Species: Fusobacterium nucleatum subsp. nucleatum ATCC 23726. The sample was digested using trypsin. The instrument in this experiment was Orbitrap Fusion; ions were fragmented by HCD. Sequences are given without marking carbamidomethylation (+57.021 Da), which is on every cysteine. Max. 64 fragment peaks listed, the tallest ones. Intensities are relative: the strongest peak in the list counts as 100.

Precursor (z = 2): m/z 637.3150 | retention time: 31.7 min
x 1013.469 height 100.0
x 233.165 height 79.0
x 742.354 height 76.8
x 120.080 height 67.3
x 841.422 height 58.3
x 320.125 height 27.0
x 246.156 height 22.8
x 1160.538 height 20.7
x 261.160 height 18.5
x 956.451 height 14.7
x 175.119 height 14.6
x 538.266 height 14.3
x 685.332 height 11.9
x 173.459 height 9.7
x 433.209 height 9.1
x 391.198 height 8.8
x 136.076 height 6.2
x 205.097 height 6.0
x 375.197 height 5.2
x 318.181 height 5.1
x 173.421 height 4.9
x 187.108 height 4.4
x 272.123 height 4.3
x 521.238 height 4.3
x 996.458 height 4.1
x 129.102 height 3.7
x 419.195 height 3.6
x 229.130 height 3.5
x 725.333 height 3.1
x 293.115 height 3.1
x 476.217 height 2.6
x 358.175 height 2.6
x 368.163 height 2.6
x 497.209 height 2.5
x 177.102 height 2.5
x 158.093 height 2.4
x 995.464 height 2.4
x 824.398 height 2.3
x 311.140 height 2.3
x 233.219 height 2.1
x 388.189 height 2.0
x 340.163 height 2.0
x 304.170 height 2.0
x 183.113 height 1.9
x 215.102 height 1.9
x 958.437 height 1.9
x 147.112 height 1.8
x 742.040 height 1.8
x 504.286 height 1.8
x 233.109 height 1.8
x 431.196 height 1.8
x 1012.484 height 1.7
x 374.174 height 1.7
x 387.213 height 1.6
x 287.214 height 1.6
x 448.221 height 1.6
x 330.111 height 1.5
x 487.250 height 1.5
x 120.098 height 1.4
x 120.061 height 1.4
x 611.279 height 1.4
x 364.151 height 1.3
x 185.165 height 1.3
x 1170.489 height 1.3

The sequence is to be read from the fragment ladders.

For the precursor at m/z 637.3150 in charge state 2+, the neutral mass is 1272.615 Da.

y series from the C-terminal end, starting value H2O + H+ (19.018):
y1 175.119: +156.101 = R
y2 246.156: +71.037 = A
y3 375.197: +129.041 = E
y4 538.266: +163.069 = Y
y5 685.332: +147.066 = F
y6 742.354: +57.022 = G
y7 841.422: +99.068 = V
y8 956.451: +115.029 = D
y9 1013.469: +57.018 = G
y10 1160.538: +147.069 = F
Remainder from the last y ion to MH+: 113.08 = L/I

b series, reading in from the N-terminus, initial value a proton (1.007):
b2 261.160: +260.153 = a gap, perhaps F + L/I
b3 318.181: +57.021 = G
b4 433.209: +115.028 = D

The matching sequence is LFGDVGFYEAR, which has a calculated mass of 1272.614 Da. The steps do not tell L from I, so the letters chosen there are not shown by the ladders.

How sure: secure, 99%
Ion assignments:
120.08,Imm-F
136.08,Imm-Y
158.09,y1-NH3
175.12,y1
177.10,internal FG-CO
187.11,internal DV-CO
205.10,internal FG
215.10,internal DV
229.13,y2-NH3
233.17,a2
246.16,y2
261.16,b2
272.12,internal GDV
293.12,internal YE
311.14,internal FY
318.18,b3
320.13,internal FGD
358.18,y3-NH3
364.15,internal YEA
368.16,internal GFY
375.20,y3
419.20,internal FGDV
433.21,b4
521.24,y4-NH3
538.27,y4
685.33,y5
725.33,y6-NH3
742.35,y6
824.40,y7-NH3
841.42,y7
956.45,y8
995.46,y9-H2O
1013.47,y9
1160.54,y10